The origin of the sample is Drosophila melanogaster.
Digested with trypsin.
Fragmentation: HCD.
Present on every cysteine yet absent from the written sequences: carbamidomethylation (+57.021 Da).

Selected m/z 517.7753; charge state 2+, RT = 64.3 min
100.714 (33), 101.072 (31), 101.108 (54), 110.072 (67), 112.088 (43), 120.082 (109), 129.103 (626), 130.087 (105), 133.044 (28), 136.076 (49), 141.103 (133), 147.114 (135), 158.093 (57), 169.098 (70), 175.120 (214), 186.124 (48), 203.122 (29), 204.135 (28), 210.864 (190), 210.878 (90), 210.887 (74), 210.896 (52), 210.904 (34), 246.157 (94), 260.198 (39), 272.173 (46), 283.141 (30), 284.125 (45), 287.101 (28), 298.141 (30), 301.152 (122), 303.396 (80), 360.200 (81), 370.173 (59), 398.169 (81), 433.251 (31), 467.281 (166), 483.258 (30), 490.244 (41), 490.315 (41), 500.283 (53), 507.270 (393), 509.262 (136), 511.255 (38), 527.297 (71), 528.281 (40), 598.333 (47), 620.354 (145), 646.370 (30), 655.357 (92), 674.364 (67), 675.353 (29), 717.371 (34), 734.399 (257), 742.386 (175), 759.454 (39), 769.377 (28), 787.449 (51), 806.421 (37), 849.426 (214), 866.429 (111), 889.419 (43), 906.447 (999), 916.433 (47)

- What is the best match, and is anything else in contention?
  KGDNIFNAR (0.99)

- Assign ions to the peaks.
  101.11 = a1, 112.09 = R-NH3 immonium, 120.08 = F immonium, 158.09 = y1-NH3, 169.10 = b2-NH3, 175.12 = y1, 186.12 = b2, 246.16 = y2, 283.14 = b3-H2O, 284.13 = b3-NH3, 287.10 = internal GDN, 301.15 = b3, 360.20 = y3, 398.17 = b4-NH3, 490.24 = y4-NH3, 500.28 = a5, 507.27 = y4, 509.26 = precursor-NH3²⁺, 511.26 = b5-NH3, 528.28 = b5, 620.35 = y5, 675.35 = b6, 717.37 = y6-NH3, 734.40 = y6, 849.43 = y7, 889.42 = y8-NH3, 906.45 = y8

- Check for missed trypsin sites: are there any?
  1, namely after K1.

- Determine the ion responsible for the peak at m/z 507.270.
  The ion y4 accounts for m/z 507.270: the last 4 residues (FNAR), charge 1+.

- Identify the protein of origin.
  Elongation factor G, mitochondrial (mEFG1, Q9VM33), residues 374 to 382.

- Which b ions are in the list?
  b2, b3, b5 and b6.